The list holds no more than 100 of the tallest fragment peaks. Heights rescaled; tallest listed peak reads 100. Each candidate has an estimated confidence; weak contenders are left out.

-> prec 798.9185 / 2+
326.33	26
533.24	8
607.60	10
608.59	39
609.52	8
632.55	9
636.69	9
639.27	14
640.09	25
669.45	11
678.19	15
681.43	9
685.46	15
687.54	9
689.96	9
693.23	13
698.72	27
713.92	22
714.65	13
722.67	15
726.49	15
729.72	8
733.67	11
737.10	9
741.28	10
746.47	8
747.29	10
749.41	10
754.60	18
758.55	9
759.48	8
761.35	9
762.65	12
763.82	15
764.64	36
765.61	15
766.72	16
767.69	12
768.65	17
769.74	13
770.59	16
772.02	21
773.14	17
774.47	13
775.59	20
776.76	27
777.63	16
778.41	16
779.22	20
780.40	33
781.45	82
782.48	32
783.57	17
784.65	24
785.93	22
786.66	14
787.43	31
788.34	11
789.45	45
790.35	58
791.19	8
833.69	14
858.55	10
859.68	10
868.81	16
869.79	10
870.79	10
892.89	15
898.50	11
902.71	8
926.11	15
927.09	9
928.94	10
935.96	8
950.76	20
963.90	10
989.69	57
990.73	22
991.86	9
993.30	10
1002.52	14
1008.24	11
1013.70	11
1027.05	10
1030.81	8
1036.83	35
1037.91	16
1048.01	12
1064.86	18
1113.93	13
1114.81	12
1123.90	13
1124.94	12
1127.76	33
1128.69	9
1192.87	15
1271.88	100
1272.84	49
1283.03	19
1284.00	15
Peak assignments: 326.33 (y3 +PPL) | 608.59 (y6 +PNA) | 764.64 (y7 +R) | 950.76 (y8 +W) | 1064.86 (y9 +N) | 1192.87 (y11 +GA) | 833.69 (b8) | 989.69 (b9 +R) | 1271.88 (b12 +PNA) | 790.35 (p-H2O++) | 609.52 (y6 isotope) | 765.61 (y7 isotope) | 990.73 (b9 isotope) | 1272.84 (b12 isotope)
Peptide candidates: {"AVYAGANWRPNAPPL": "almost certain"}
Modified residues: none
Formula: C74H109N21O19
Precursor mass error: +1.0 ppm
Intensity explained: 26%
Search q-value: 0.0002
Neutral mass: 1595.822 Da
Stretches of unproven order: A1-A4, G5-A6, P10-A12, P13-L15

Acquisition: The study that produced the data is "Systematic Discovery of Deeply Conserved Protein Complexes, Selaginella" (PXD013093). Taxon: Selaginella moellendorffii. Sample conditions: run type: fraction series; material: green tissue; extract: native protein extract, size exclusion chromatography; fraction: SEC fraction 20. Digestion protease: trypsin. Acquisition instrument: Orbitrap Fusion Lumos. The fragment scans are low resolution (about ±0.5 m/z).